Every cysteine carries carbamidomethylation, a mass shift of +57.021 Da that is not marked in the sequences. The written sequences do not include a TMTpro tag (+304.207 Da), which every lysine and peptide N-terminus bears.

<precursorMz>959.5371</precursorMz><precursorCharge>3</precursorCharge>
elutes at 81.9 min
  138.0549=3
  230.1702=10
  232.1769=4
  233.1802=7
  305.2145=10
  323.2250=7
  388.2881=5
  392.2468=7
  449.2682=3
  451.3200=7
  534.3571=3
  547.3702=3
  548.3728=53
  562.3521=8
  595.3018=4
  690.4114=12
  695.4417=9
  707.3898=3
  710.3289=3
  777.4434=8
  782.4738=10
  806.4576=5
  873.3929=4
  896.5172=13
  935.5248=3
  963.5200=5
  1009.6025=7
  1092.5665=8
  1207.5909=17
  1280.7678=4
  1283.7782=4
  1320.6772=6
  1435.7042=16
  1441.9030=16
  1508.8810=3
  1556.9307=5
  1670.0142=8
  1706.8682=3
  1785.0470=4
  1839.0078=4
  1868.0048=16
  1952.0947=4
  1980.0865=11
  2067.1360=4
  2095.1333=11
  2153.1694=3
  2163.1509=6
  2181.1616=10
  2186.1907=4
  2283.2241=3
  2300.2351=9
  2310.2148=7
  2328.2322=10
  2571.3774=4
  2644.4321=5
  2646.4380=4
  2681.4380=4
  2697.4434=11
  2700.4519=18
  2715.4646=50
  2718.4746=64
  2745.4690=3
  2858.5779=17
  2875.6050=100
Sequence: SGLQSWEDIDKLNSFPK - almost certain
PTMs: only the fixed ones | Chemical formula: C112[13C]21H209N25[15N]6O38 | Mass error: -0.2 ppm | From protein: Tubulin-specific chaperone cofactor E-like protein (Tbcel, Q5PQJ7) | Residues: 237-253 | Protein's organism: Rattus norvegicus | Measured neutral mass: 2875.589 Da | Order not fixed by the main ion series: none
Marked peaks: y1 (451.3200) | y2 (548.3728) | y3 (695.4417) | y4 (782.4738) | y5 (896.5172) | y6 (1009.6025) | y7 (1441.9030) | y8 (1556.9307) | y9 (1670.0142) | y10 (1785.0470) | b1 (392.2468) | b2 (449.2682) | b3 (562.3521) | b4 (690.4114) | b5 (777.4434) | b6 (963.5200) | b7 (1092.5665) | b8 (1207.5909) | b9 (1320.6772) | b10 (1435.7042) | b11 (1868.0048) | b13 (2095.1333) | a3 (534.3571) | a6 (935.5248) | a13 (2067.1360) | intact tag (305.2145)

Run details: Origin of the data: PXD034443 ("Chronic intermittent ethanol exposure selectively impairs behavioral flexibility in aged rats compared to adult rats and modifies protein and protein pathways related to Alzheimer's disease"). The sample originates from Rattus norvegicus. Sample conditions: material: hippocampus; time: aged (70 weeks old at start); tmt mix: ethanol gavage and water gavage rats; fraction: 7. Enzyme: trypsin. Instrument used: Q Exactive HF.